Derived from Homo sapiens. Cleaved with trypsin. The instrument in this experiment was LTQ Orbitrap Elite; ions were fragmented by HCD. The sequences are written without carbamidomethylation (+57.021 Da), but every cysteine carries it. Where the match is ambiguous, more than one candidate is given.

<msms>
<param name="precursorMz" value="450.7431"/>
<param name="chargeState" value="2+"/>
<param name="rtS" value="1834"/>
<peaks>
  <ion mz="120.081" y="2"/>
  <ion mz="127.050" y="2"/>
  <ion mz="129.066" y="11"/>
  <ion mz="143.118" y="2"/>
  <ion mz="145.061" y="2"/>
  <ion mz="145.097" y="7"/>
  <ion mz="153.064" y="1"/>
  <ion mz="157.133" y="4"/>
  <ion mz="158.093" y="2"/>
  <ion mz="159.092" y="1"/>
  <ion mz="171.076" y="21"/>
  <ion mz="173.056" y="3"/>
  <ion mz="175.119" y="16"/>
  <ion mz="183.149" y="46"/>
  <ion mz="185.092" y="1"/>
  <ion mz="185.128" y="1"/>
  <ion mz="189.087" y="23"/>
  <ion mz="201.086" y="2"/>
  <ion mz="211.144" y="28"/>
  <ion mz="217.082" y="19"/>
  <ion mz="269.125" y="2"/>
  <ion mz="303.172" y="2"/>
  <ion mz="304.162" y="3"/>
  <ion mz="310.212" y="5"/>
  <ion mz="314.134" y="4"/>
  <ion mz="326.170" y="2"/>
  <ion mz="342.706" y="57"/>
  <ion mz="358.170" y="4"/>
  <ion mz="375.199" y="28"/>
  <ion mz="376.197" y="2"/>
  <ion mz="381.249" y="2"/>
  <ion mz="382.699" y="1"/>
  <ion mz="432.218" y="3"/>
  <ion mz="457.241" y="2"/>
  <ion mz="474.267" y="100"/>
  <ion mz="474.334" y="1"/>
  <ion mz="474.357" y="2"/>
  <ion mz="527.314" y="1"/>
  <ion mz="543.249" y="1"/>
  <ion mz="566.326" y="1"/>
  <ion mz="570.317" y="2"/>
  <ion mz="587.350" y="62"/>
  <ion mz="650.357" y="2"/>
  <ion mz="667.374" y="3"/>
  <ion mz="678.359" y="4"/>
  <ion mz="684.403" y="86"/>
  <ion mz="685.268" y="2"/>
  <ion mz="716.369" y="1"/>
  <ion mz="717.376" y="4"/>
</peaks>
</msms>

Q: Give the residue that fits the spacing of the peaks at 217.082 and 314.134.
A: With a residue mass of 97.053, proline (P) matches the gap of 97.052.

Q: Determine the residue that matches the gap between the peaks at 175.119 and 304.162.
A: The step is 129.043; glutamate (E) has residue mass 129.043 and matches it.

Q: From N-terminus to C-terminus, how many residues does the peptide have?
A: 8 residues in total.

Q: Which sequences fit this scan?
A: TDPLVAER (firm)

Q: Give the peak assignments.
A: {"175.119": "y1", "304.162": "y2", "375.199": "y3", "474.267": "y4", "587.350": "y5", "684.403": "y6", "342.706": "y6++", "217.082": "b2", "314.134": "b3", "158.093": "y1-NH3", "358.170": "y3-NH3", "457.241": "y4-NH3", "667.374": "y6-NH3", "189.087": "a2", "183.149": "int PL-CO", "201.086": "int AE", "211.144": "int PL", "310.212": "int PLV", "326.170": "int DPL", "381.249": "int PLVA"}

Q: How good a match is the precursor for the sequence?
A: That is an error of +0.4 ppm, since the calculated m/z is 450.7429.

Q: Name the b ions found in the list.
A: b2 and b3.

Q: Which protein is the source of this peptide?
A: Platelet glycoprotein Ib beta chain (GP1BB, P13224), residues 193 to 200.